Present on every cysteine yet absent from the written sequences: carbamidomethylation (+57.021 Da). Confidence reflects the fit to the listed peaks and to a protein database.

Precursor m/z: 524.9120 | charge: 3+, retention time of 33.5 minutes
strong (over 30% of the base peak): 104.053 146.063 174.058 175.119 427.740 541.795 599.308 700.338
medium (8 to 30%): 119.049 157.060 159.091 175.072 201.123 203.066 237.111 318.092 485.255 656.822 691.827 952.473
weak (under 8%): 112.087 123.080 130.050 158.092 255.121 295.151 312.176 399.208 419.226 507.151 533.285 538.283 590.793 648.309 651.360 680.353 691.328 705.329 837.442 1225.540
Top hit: [Acetyl]-MSDDIDWLRSHR 99%
Calculated mass: 1571.7151 Da
Protein's organism: Homo sapiens
Neutral mass: 1571.714 Da
Peak identities: 700.338 is y11^2 | 146.063 is a1 | 104.053 is Imm-M | 427.740 is y6^2 | 599.308 is y9^2 | 541.795 is y8^2 | 175.119 is y1 | 174.058 is b1 | 485.255 is y7^2 | 656.822 is y10^2 | 318.092 is int SDD | 203.066 is int SD | 952.473 is y7-NH3 | 159.091 is Imm-W | 691.827 is y11-NH3^2 | 175.072 is int SD-CO | 399.208 is y3 | 691.328 is y11-H2O^2 | 419.226 is y6-NH3^2 | 837.442 is y6-NH3 | 538.283 is y4-NH3 | 651.360 is y5-NH3 | 590.793 is y9-NH3^2 | 312.176 is y2 | 295.151 is y2-NH3 | 158.092 is y1-NH3 | 648.309 is y10-NH3^2 | 533.285 is y8-NH3^2 | 112.087 is Imm-R-NH3

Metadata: Sample organism: Homo sapiens. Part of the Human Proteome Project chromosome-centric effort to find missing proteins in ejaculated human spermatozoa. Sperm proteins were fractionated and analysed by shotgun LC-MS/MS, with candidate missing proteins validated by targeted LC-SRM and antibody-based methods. Experimental condition: material: ejaculated spermatozoa. Fragmentation method: HCD.